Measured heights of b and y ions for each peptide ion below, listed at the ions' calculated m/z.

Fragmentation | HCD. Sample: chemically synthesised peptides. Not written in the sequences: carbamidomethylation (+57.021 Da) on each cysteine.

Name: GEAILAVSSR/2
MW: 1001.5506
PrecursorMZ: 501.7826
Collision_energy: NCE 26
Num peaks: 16
175.119 1 y1
187.071 23 b2
258.108 52 b3
262.151 4 y2
316.690 3 y6 2+
349.183 15 y3
371.193 25 b4
373.232 2 y7 2+
448.251 27 y4
484.277 6 b5
519.289 71 y5
555.314 4 b6
632.373 100 y6
654.382 1 b7
745.457 17 y7
816.494 18 y8

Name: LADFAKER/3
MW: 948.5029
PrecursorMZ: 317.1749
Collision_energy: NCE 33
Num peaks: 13
175.119 64 y1
185.128 1 b2
216.632 3 y3 2+
252.150 6 y4 2+
300.155 2 b3
304.162 19 y2
325.685 19 y5 2+
383.198 9 y6 2+
418.717 2 y7 2+
432.257 52 y3
503.294 100 y4
650.362 35 y5
765.389 13 y6

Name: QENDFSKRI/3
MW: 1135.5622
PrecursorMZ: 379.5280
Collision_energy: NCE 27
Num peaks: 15
132.102 8 y1
208.653 2 y3 2+
252.169 13 y4 2+
258.108 2 b2
288.203 25 y2
325.703 66 y5 2+
383.216 33 y6 2+
416.298 37 y3
440.238 44 y7 2+
503.241 6 b8 2+
503.330 100 y4
504.759 14 y8 2+
650.398 31 y5
765.425 12 y6
879.468 3 y7

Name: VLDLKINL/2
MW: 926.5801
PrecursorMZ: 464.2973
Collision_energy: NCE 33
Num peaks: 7
213.160 20 b2
328.187 10 b3
358.221 2 y6 2+
487.324 19 y4
600.408 25 y5
715.435 100 y6
828.519 34 y7

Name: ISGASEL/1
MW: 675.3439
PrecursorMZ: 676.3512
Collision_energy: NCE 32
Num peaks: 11
132.102 11 y1
201.123 47 b2
258.145 100 b3
261.145 25 y2
329.182 75 b4
348.177 51 y3
416.214 22 b5
419.214 10 y4
476.235 19 y5
545.257 64 b6
563.267 28 y6

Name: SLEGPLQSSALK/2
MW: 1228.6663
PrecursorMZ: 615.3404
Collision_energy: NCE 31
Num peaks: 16
147.113 21 y1
201.123 79 b2
260.197 7 y2
330.166 14 b3
331.234 3 y3
387.187 3 b4
418.266 7 y4
422.250 34 y8 2+
450.761 10 y9 2+
505.298 38 y5
515.282 7 y10 2+
633.357 31 y6
746.441 10 y7
843.493 45 y8
900.515 100 y9
1029.557 76 y10

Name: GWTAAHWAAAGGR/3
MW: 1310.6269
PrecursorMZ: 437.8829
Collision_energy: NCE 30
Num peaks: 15
175.119 8 y1
232.140 2 y2
244.108 38 b2
289.162 14 y3
345.156 3 b3
360.199 27 y4
413.209 52 y8 2+
431.236 47 y5
448.728 20 y9 2+
484.246 22 y10 2+
502.273 85 y6
534.770 57 y11 2+
688.353 100 y7
825.411 16 y8
896.449 8 y9

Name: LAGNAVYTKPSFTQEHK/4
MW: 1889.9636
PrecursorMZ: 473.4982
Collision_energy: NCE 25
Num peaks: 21
147.113 2 y1
185.128 15 b2
284.172 2 y2
413.214 5 y3
427.230 11 b5
455.898 6 y11 3+
487.241 7 y8 2+
550.614 2 y14 3+
551.288 12 y9 2+
551.798 2 b11 2+
569.621 8 y15 3+
593.300 8 y16 3+
601.812 12 y10 2+
642.321 2 y5
683.344 100 y11 2+
732.878 38 y12 2+
768.396 23 y13 2+
825.418 2 y14 2+
853.928 2 y15 2+
876.421 2 y7
973.474 27 y8

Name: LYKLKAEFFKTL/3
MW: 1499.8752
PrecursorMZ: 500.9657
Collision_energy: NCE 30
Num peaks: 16
132.102 34 y1
233.150 52 y2
277.155 18 b2
361.245 22 y3
423.758 9 b7 2+
492.282 19 y8 2+
508.313 16 y4
548.824 25 y9 2+
612.871 100 y10 2+
655.381 15 y5
685.398 30 b11 2+
694.403 87 y11 2+
855.461 13 y7
993.577 12 b8
1096.640 10 y9
1140.645 10 b9

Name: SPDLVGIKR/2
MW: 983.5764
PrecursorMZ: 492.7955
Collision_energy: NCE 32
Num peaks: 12
175.119 73 y1
185.092 20 b2
300.119 73 b3
303.214 13 y2
343.240 7 y6 2+
400.753 7 y7 2+
413.203 27 b4
449.279 53 y8 2+
473.319 100 y4
572.388 87 y5
685.472 40 y6
800.499 67 y7